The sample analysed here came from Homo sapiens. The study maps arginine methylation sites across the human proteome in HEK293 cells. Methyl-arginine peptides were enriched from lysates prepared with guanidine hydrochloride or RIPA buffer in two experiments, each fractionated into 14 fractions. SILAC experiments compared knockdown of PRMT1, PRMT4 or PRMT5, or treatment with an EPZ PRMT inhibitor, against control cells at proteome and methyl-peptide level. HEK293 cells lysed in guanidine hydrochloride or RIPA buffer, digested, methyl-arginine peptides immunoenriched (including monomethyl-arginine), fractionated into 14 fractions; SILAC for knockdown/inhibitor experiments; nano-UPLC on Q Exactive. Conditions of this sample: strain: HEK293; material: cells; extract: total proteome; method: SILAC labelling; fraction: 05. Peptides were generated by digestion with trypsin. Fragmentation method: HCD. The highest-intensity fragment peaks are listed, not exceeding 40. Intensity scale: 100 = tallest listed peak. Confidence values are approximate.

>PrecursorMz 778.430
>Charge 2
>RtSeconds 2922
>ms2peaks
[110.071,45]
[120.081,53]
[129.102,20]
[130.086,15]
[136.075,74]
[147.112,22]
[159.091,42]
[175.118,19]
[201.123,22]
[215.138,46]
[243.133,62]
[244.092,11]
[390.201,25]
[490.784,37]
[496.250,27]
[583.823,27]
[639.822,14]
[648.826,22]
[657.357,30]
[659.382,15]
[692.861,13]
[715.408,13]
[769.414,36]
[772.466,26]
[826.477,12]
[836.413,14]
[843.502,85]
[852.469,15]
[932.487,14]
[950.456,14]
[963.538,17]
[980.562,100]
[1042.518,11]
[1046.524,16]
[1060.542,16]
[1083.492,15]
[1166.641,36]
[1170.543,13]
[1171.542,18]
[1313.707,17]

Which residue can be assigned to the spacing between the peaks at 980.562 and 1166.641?
The spacing of 186.079 matches tryptophan (W), whose residue mass is 186.079.

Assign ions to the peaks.
147.112 [y1 +K], 659.382 [y5], 772.466 [y6 +L], 843.502 [y7 +A], 980.562 [y8 +H], 490.784 [y8 2+], 1166.641 [y9 +W], 583.823 [y9 2+], 1313.707 [y10 +F], 657.357 [y10 2+], 243.133 [b2 +EL], 390.201 [b3 +F], 648.826 [b10 2+], 129.102 [y1-H2O], 130.086 [y1-NH3], 826.477 [y7-NH3], 963.538 [y8-NH3], 639.822 [b10-H2O 2+], 215.138 [a2], 769.414 [p-H2O 2+], 244.092 [int. EN], 110.071 [imm. H], 120.081 [imm. F], 159.091 [imm. W]

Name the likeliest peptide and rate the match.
{"ELFWHALRENLK": "strong, 90%"}

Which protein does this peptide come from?
Deubiquitinating protein VCPIP1 (VCPIP1, Q96JH7), residues 232 to 243.

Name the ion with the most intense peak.
The ion observed at m/z 980.562 is y8. It represents the last 8 residues (HALRENLK), charge 1+.

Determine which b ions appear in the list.
b2, b3 and b10.